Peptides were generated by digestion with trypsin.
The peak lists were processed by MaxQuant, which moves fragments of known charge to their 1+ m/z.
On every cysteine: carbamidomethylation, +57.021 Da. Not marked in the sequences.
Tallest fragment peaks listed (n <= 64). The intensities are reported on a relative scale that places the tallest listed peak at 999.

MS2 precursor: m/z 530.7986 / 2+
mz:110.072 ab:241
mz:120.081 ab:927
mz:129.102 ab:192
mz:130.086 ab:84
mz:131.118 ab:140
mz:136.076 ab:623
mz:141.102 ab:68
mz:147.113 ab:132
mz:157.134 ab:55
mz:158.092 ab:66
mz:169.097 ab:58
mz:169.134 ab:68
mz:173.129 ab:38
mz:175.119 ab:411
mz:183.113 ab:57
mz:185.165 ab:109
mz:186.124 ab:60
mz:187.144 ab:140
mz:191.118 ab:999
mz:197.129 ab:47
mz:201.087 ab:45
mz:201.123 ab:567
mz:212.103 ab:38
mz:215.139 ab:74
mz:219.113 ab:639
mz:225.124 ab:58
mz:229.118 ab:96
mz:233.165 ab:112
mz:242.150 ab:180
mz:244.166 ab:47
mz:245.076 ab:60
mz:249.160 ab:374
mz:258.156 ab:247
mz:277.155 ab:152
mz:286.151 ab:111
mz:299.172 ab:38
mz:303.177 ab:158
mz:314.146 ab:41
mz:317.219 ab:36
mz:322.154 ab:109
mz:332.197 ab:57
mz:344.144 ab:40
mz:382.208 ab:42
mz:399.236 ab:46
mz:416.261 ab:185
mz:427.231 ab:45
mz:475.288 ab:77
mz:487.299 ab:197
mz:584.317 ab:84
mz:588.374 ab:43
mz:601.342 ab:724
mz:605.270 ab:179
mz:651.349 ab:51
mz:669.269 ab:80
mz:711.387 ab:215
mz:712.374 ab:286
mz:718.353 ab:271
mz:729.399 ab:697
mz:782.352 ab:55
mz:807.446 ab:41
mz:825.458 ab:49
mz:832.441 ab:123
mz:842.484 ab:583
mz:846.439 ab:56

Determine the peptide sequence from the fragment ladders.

The precursor's neutral mass is 1059.583 Da, given m/z 530.7986 and charge 2+.

y-ion ladder, read starting at the C-terminus, from H2O plus a proton (19.018):
y1 175.119: +156.101 = R
y2 303.177: +128.058 = Q
y3 416.261: +113.084 = L/I
y4 487.299: +71.038 = A
y5 601.342: +114.043 = N
y6 729.399: +128.057 = Q
y7 842.484: +113.085 = L/I
Step from the last y ion to MH+: 218.11 = a gap that could be A + F

Reading from the N-terminal end, the b series starts at a proton (1.007):
b2 219.113: +218.106 = a gap that could be A + F
b3 332.197: +113.084 = L/I

Reading, N- to C-terminus: <gap 218.106>LQNALQR (unresolved stretches are given as masses). L is written for L/I.

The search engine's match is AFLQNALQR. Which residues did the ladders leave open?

The gap of 218.106 is AF, calculated 218.106.
Peptide mass: 1059.583 Da (calculated).

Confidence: near certain, 99%
Interpreted peaks: 120.081 is immonium F | 158.092 is y1-NH3 | 175.119 is y1 | 191.118 is a2 | 219.113 is b2 | 242.150 is internal LQ | 286.151 is y2-NH3 | 299.172 is internal NAL | 303.177 is y2 | 314.146 is internal QNA | 332.197 is b3 | 399.236 is y3-NH3 | 416.261 is y3 | 427.231 is internal LQNA | 487.299 is y4 | 584.317 is y5-NH3 | 601.342 is y5 | 712.374 is y6-NH3 | 729.399 is y6 | 825.458 is y7-NH3 | 842.484 is y7